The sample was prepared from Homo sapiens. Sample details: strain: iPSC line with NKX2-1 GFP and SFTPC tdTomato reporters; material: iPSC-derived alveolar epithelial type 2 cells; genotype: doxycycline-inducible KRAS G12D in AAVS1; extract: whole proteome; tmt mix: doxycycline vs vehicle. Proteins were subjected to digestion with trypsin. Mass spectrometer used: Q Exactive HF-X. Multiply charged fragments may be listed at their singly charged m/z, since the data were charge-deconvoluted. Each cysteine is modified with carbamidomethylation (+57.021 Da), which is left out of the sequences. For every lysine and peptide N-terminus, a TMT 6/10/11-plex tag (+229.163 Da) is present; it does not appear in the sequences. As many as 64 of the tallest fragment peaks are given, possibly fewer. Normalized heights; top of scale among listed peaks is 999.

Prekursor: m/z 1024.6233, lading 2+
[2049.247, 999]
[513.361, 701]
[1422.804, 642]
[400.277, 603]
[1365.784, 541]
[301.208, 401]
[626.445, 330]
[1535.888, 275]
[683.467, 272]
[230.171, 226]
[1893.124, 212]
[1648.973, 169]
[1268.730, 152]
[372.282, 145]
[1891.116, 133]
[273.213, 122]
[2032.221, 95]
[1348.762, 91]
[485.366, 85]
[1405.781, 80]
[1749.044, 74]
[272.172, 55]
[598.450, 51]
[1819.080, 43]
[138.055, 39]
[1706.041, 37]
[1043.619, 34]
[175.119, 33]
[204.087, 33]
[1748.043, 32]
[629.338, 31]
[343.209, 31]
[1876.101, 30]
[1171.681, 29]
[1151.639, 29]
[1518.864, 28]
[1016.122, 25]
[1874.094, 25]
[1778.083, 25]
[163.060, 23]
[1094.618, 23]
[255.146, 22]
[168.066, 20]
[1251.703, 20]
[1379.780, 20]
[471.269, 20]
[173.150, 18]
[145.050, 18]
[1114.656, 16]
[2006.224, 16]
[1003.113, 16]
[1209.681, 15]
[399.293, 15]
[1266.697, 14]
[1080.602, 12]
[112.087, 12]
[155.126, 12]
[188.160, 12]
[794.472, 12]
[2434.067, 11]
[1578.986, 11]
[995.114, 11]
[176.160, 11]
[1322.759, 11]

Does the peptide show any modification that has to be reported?
Nope.

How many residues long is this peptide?
17 residues long.

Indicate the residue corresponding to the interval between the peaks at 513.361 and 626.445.
The two peaks differ by 113.084; this matches leucine or isoleucine (L/I), residue mass 113.084.

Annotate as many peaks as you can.
112.087 immonium R-NH3; 175.119 y1; 230.171 intact tag; 255.146 y2-NH3; 272.172 y2; 273.213 a1; 301.208 b1; 343.209 y3; 372.282 a2; 400.277 b2; 471.269 y4; 485.366 a3; 513.361 b3; 598.450 a4; 626.445 b4; 629.338 y6; 683.467 b5; 1043.619 y8; 1114.656 y9; 1171.681 y10; 1251.703 y11-NH3; 1268.730 y11; 1348.762 y12-NH3; 1365.784 y12; 1405.781 y13-NH3; 1422.804 y13; 1518.864 y14-NH3; 1535.888 y14; 1648.973 y15; 1706.041 b14; 1748.043 y16

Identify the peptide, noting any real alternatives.
1. AVLLGPPGAGKGTQAPR (99%)

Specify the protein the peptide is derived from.
Adenylate kinase 2, mitochondrial (AK2, P54819), residues 18 to 34.

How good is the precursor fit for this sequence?
The error is +0.6 ppm, given a calculated m/z of 1024.6227.

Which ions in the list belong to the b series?
b1, b2, b3, b4, b5 and b14.

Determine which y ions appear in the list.
y1, y2, y3, y4, y6, y8, y9, y10, y11, y12, y13, y14, y15 and y16.